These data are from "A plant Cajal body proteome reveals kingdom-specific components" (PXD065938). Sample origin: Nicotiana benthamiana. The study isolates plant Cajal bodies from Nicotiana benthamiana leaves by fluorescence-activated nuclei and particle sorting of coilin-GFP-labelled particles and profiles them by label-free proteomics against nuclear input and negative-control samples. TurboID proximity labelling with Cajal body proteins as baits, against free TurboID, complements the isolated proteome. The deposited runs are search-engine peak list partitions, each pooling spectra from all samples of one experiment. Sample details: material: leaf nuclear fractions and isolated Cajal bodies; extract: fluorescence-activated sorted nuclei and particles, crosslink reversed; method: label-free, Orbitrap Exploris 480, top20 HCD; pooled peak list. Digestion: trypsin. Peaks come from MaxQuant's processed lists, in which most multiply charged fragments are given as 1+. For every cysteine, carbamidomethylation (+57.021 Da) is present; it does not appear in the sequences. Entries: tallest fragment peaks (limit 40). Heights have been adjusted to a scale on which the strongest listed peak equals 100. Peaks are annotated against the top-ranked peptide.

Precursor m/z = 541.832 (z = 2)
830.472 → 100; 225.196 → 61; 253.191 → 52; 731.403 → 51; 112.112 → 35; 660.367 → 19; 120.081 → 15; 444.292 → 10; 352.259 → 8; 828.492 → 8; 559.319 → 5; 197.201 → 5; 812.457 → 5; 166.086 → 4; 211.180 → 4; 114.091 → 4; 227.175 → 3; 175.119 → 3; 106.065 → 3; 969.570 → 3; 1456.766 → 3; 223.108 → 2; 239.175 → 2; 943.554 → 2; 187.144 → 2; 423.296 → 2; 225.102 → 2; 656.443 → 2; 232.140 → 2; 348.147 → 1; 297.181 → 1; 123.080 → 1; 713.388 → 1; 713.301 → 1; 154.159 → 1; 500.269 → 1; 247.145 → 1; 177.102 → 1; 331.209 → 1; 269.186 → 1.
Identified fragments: 175.119 [y_1 +R] | 232.140 [y_2 +G] | 331.209 [y_3 +V] | 444.292 [y_4 +L] | 559.319 [y_5 +D] | 660.367 [y_6 +T] | 731.403 [y_7 +A] | 830.472 [y_8 +V] | 943.554 [y_9 +L] | 253.191 [b_2 +[Delta:H(2)C(2)]-IL] | 352.259 [b_3 +V] | 423.296 [b_4 +A] | 713.388 [y_7-H2O] | 812.457 [y_8-H2O] | 112.112 [a_1] | 225.196 [a_2]
Candidate sequences:
* [Delta:H(2)C(2)]-ILVATDLVGR - medium
Measured neutral mass: 1081.649 Da